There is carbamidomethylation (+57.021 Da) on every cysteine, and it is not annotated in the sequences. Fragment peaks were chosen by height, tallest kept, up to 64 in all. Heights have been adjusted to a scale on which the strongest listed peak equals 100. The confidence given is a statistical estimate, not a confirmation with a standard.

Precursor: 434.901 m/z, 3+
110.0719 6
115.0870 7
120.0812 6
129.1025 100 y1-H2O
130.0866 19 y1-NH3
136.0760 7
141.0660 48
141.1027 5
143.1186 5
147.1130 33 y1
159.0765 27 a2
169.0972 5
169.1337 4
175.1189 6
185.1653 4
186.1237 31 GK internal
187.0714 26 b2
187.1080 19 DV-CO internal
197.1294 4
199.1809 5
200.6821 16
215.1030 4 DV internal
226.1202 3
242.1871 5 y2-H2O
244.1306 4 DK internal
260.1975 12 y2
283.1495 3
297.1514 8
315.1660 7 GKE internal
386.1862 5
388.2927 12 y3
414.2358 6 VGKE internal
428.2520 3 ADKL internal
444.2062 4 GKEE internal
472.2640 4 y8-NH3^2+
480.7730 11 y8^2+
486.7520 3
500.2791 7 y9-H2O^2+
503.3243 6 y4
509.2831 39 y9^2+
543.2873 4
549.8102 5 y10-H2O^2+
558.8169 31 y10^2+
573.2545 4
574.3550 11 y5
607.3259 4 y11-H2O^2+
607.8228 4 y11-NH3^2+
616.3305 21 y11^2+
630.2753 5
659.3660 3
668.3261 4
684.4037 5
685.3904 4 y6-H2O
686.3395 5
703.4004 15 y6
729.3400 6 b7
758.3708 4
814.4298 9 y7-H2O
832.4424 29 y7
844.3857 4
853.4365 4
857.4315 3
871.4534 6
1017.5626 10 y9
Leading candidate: ADVGKEEADKLK
Posterior probability: 99%
Molecular formula: C55H95N15O21 | Monoisotopic mass: 1301.6827 Da | Intensity explained: 72% | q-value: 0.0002 | Protein: GMP synthase (glutamine-hydrolyzing) (GEV33_011216, A0A8J6HC16) | Location: 1725-1736 | Taxon: Tenebrio molitor | Precursor neutral mass: 1301.681 Da | Stretches of unproven order: none

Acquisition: Biological source: Tenebrio molitor. Experimental condition: material: ovary; time: 1 days post-eclosion. Digestion was done with trypsin. The fragmentation method was HCD, and the measurements were made on Q Exactive HF.